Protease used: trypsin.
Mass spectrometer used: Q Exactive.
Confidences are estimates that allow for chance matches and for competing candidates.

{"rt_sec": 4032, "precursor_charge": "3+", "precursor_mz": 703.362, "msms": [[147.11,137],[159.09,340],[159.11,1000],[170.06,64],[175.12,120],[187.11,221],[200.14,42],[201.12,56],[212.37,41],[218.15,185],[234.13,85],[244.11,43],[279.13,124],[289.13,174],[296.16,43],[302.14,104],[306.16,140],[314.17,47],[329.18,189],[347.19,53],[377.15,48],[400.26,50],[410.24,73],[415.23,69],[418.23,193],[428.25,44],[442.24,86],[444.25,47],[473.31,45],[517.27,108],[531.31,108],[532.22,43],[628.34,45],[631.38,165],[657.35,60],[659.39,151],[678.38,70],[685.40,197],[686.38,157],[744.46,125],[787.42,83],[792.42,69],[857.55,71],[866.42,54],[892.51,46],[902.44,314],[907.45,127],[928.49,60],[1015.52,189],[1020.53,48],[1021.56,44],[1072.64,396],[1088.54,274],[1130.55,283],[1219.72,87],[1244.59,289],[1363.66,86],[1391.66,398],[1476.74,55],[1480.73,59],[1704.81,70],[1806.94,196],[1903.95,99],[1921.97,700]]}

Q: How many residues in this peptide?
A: 19 residues in total.

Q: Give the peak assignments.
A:
147.11	y1 +K
218.15	y2 +A
347.19	y3 +E
418.23	y4 +A
531.31	y5 +I
678.38	y6 +F
792.42	y7 +N
907.45	y8 +D
1020.53	y9 +I
1480.73	y13
1806.94	y16 +AVR
1921.97	y17 +D
187.11	b2 +SV
302.14	b3 +D
628.34	b6 +AVR
1088.54	b10
200.14	y2-H2O
201.12	y2-NH3
329.18	y3-H2O
1903.95	y17-H2O
306.16	b6-NH3 2+
159.11	a2
296.16	internal IAE-H2O
314.17	internal IAE
377.15	internal DNF
442.24	internal DAVR

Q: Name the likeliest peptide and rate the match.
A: SVDAVRPFTDIDNFIAEAK
Posterior probability: 99%
Apparently also in the isolation window: WFGGTLLGTGGLVK, 2+, precursor 703.40. Ions: y5 473.31, y7 631.38, y8 744.46, y9 857.55, y12 1072.64